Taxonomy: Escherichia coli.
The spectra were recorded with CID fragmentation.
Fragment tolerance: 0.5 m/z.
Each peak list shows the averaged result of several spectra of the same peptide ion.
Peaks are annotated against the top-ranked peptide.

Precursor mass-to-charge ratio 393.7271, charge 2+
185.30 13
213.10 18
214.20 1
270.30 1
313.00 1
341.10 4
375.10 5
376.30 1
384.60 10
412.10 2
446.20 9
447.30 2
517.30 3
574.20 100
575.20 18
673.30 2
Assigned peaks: 375.10 is y3+ +AER, 446.20 is y4+ +A, 517.30 is y5+ +A, 574.20 is y6+ +G, 213.10 is b2+ +LV, 341.10 is b4+ +GA, 185.30 is a2+, 384.60 is p-H2O++, 376.30 is y3+ isotope, 447.30 is y4+ isotope, 575.20 is y6+ isotope
Possible peptides:
1. LVGAAAER - 0.99
Mods: none; Formula: C33H59N11O11; Theoretical neutral mass: 785.4396 Da; Intensity explained: 96%; Bonds covered: 4 of 7; Protein: PEP-dependent dihydroxyacetone kinase, dihydroxyacetone-binding subunit DhaK (dhaK, P76015); Residues: 159-166; Protein's organism: Escherichia coli